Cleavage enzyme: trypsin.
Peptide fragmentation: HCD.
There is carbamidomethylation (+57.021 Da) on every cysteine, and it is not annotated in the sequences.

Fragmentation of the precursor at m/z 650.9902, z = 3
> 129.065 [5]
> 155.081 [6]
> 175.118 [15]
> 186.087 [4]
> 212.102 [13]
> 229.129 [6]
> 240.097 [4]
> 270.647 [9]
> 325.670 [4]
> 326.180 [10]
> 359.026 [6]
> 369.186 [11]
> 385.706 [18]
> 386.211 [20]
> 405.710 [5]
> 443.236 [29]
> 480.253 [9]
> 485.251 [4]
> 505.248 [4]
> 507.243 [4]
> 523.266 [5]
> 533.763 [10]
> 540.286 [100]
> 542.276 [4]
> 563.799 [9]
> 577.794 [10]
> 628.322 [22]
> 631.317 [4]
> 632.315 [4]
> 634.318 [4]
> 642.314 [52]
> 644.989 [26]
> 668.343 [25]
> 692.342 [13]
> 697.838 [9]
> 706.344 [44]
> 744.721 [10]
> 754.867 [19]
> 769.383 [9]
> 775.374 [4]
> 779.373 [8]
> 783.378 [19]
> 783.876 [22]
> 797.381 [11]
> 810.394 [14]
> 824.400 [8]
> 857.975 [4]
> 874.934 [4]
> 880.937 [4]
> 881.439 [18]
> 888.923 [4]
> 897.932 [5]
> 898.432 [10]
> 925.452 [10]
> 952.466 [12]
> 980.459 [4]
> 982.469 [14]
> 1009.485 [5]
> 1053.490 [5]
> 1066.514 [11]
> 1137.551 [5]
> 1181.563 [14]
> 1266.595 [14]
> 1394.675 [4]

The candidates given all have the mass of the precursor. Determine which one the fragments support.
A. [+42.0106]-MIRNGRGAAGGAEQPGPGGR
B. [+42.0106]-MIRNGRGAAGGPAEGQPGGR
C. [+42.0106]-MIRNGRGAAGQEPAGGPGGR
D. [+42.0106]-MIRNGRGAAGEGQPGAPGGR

[+42.0106]-MIRNGRGAAGGAEQPGPGGR, listed as A. A count of matched b and y ions gives 22 for A, 15 for B, 18 for C and 15 for D.

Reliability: 0.99
Interpreted peaks:
175.118  y1+
386.211  y4+
540.286  y6+
270.647  y6++
668.343  y7+
797.381  y8+
925.452  y10+
982.469  y11+
1053.490  y12+
1181.563  y14+
1394.675  y16+
697.838  y16++
443.236  b3+
385.706  b6++
485.251  b9++
542.276  b11++
577.794  b12++
642.314  b13++
706.344  b14++
754.867  b15++
783.378  b16++
888.923  b19++
369.186  y4-NH3+
523.266  y6-NH3+
779.373  y8-H2O+
824.400  y18-NH3++
880.937  y19-NH3++
810.394  b7-NH3+
405.710  b7-NH3++
881.439  b8-NH3+
952.466  b9-NH3+
1009.485  b10-NH3+
505.248  b10-NH3++
1066.514  b11-NH3+
533.763  b11-NH3++
1137.551  b12-NH3+
1266.595  b13-NH3+
644.989  precursor-H2O+++
129.065  internal GA
155.081  internal PG
186.087  internal AGG
212.102  internal GPG
783.876  b16++ M+1